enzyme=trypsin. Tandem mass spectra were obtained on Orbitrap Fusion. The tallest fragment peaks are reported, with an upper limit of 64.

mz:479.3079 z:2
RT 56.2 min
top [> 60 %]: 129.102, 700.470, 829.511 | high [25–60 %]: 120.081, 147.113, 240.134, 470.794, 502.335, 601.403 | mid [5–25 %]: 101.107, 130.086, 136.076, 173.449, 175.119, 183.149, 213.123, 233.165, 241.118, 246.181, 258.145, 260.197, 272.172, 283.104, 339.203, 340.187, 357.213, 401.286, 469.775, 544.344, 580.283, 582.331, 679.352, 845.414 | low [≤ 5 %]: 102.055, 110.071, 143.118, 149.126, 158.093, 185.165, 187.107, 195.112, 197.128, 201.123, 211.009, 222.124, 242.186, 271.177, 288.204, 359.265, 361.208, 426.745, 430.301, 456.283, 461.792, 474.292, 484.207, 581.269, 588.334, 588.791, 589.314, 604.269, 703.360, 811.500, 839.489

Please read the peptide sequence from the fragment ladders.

At charge 2+, a precursor m/z of 479.3079 gives a neutral mass of 956.601 Da.

From a start of water plus a proton (19.018), the y ions read from the C-terminal end:
y1 175.119: +156.101 = R
y2 288.204: +113.085 = L/I
y3 401.286: +113.082 = L/I
y4 502.335: +101.049 = T
y5 601.403: +99.068 = V
y6 700.470: +99.067 = V
y7 829.511: +129.041 = E
Final y -> MH+: 128.10 = K

b ladder, read from the N-terminal end, beginning with a proton (1.007):
b2 258.145: +257.138 = a gap (could be E + K, or R + T, in either order)
b3 357.213: +99.068 = V
b4 456.283: +99.070 = V

Result: KEVVTILR, 956.602 Da (calculated). The steps do not tell L from I, so the letters chosen there are not shown by the ladders.

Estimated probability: 99%
Fragment matches: 101.107: a1 | 102.055: Imm-E | 158.093: y1-NH3 | 175.119: y1 | 201.123: internal VT | 240.134: b2-H2O | 241.118: b2-NH3 | 258.145: b2 | 271.177: y2-NH3 | 288.204: y2 | 339.203: b3-H2O | 340.187: b3-NH3 | 357.213: b3 | 401.286: y3 | 456.283: b4 | 470.794: precursor-NH3^2 | 502.335: y4 | 601.403: y5 | 700.470: y6 | 811.500: y7-H2O | 829.511: y7